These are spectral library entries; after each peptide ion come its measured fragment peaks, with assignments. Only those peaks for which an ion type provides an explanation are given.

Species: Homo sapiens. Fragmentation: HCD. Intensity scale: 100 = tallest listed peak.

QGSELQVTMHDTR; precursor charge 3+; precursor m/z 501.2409
mass=110.072;height=8.6 (imm. H)
mass=158.093;height=3.3 (a2)
mass=168.077;height=5.7 (b2-18)
mass=169.061;height=6.3 (b2-17)
mass=175.119;height=6.5 (y1)
mass=199.072;height=11.3 (internal SE-18)
mass=217.083;height=10.1 (internal SE)
mass=242.151;height=8.9 (internal LQ)
mass=253.094;height=9.7 (internal HD)
mass=256.093;height=5.4 (b3-17)
mass=264.629;height=6.4 (y4^2)
mass=276.167;height=100.0 (y2)
mass=384.152;height=11.1 (b4-18)
mass=385.134;height=7.3 (b4-17)
mass=391.194;height=9.5 (y3)
mass=485.180;height=5.9 (internal TMHD)
mass=485.727;height=6.5 (y8-17^2)
mass=497.236;height=14.1 (b5-18)
mass=528.254;height=25.1 (y4)
mass=625.297;height=18.7 (b6-18)
mass=659.294;height=17.1 (y5)
mass=724.365;height=4.9 (b7-18)
mass=760.341;height=30.0 (y6)
mass=859.411;height=13.8 (y7)
P(correct): 99%

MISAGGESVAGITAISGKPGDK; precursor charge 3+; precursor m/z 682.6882
mass=102.055;height=5.4 (imm. E)
mass=104.053;height=17.3 (imm. M)
mass=129.102;height=11.7 (y1-18)
mass=130.086;height=4.4 (y1-17)
mass=131.082;height=5.8 (internal SA-28)
mass=147.113;height=8.1 (y1)
mass=155.081;height=5.6 (internal PG)
mass=159.076;height=6.6 (internal SA)
mass=187.071;height=4.2 (internal GE)
mass=201.123;height=5.0 (internal IS)
mass=217.137;height=100.0 (a2)
mass=245.132;height=22.7 (b2)
mass=314.153;height=4.8 (b3-18)
mass=332.163;height=7.6 (b3)
mass=416.214;height=24.2 (y4)
mass=601.332;height=6.3 (y6)
mass=688.361;height=15.6 (y7)
mass=801.449;height=10.3 (y8)
mass=822.434;height=8.6 (y18^2)
mass=872.484;height=8.5 (y9)
mass=901.468;height=17.2 (y20^2)
mass=973.532;height=18.8 (y10)
mass=1143.637;height=14.9 (y12)
mass=1214.675;height=18.0 (y13)
P(correct): 99%

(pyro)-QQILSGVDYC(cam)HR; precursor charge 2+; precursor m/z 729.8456
mass=175.118;height=15.4 (y1)
mass=201.123;height=10.5 (internal LS)
mass=240.097;height=24.5 (b2)
mass=325.186;height=28.6 (a3)
mass=353.181;height=76.4 (b3)
mass=466.263;height=17.4 (b4)
mass=497.213;height=19.6 (y8^2)
mass=553.755;height=12.4 (y9^2)
mass=635.271;height=35.0 (y4)
mass=720.839;height=9.4 (precursor-18^2)
mass=750.293;height=34.9 (y5)
mass=849.362;height=18.5 (y6)
mass=906.387;height=62.1 (y7)
mass=975.409;height=9.6 (y8-18)
mass=993.417;height=100.0 (y8)
mass=1106.499;height=25.0 (y9)
P(correct): 99%